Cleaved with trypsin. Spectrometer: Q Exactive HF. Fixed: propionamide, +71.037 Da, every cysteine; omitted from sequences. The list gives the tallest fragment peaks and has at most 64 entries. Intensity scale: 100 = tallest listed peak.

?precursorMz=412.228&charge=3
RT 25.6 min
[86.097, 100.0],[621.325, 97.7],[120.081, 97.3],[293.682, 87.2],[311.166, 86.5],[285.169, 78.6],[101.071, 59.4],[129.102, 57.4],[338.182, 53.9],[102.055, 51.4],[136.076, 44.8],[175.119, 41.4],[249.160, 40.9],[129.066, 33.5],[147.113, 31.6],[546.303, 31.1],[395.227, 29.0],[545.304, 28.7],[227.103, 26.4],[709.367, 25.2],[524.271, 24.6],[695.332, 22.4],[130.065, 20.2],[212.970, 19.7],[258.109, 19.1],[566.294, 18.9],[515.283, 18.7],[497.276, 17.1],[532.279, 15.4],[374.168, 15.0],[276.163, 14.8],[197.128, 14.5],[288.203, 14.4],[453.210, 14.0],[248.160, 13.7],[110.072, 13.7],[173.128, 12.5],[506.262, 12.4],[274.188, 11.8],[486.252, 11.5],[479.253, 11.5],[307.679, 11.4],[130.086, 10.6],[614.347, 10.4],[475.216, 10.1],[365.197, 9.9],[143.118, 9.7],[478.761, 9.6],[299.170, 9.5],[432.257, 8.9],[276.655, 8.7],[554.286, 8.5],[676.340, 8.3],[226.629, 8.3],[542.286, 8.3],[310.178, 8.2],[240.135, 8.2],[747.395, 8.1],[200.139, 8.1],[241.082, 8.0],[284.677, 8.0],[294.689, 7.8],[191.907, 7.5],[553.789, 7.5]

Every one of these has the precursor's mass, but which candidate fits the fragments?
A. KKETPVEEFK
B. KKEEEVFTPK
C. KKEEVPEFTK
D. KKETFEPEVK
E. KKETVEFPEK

KKEEVPEFTK, labeled C.

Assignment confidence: very strong, 99%
Annotated peaks:
imm. E 102.055
imm. F 120.081
b_2++ 129.102
y_1-NH3+ 130.086
y_1+ 147.113
y_2+ 248.160
b_5-NH3++ 299.170
b_5++ 307.679
y_5++ 311.166
internal PEF 374.168
y_3+ 395.227
internal PEFT 475.216
internal KEEV 486.252
b_4-H2O+ 497.276
y_4-H2O+ 506.262
b_4+ 515.283
y_4+ 524.271
y_9++ 553.789
y_9++ 13C 554.286
b_5+ 614.347
y_5+ 621.325